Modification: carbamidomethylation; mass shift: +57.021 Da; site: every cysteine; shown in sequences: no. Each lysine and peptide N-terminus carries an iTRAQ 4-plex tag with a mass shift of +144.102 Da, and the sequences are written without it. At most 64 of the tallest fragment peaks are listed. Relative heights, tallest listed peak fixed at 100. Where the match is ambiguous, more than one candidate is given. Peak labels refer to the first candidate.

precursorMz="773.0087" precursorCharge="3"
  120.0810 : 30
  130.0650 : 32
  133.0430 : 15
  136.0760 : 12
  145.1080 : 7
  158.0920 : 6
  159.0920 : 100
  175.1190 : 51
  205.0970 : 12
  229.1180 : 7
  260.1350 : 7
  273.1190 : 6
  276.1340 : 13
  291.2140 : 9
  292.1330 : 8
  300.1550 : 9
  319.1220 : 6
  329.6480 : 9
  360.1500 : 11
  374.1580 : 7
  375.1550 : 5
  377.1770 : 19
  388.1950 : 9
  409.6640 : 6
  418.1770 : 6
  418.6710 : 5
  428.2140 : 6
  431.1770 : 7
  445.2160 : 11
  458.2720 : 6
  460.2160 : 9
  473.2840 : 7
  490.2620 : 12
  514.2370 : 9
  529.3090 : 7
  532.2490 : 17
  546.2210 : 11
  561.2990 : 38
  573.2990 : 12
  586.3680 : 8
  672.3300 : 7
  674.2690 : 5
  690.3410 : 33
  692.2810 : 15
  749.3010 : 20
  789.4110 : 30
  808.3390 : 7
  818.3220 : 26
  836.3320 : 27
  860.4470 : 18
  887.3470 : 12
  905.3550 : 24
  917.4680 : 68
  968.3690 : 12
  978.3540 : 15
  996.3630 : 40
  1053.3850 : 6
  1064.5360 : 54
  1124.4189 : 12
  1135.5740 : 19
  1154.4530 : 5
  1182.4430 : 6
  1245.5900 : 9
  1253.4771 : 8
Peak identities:
mz,ion
159.0920,imm W
917.4680,y9
1064.5360,y10
175.1190,y1
996.3630,b8
561.2990,y5
690.3410,y6
789.4110,y7
120.0810,imm F
836.3320,b7
818.3220,b7-H2O
749.3010,b6
377.1770,y3
1135.5740,y11
860.4470,y8
532.2490,b4
133.0430,imm C(cam)
692.2810,b5
978.3540,b8-H2O
276.1340,int(AFG)
205.0970,int(FG)
968.3690,a8
490.2620,y4
360.1500,y3-NH3
445.2160,b3
514.2370,b4-H2O
388.1950,b2
300.1550,int(AVE)
1253.4771,b10
260.1350,b1
229.1180,int(VE)
808.3390,a7
672.3300,y6-H2O
145.1080,tag ion
273.1190,y2-NH3
158.0920,y1-NH3
1182.4430,b9
1154.4530,a9
674.2690,b5-H2O
First choice: DQGSCGSCWAFGAVEAISDR
Estimated confidence: 0.99
Modified residues: only the fixed ones
Chemical formula: C93[13C]3H145N28[15N]O34S2
Calculated monoisotopic mass: 2316.0021 Da
Mass error: +0.9 ppm
Intensity explained: 77%
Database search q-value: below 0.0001
Source protein: Cathepsin B (Ctsb, P10605)
Protein positions: 101-120
Organism: Mus musculus

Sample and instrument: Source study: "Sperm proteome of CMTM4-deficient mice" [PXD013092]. Taxonomy: Mus musculus. Conditions of this sample: material: sperm; itraq mix: Cmtm4 knockout and wild type. Digested with trypsin. Note that the instrument was Q Exactive.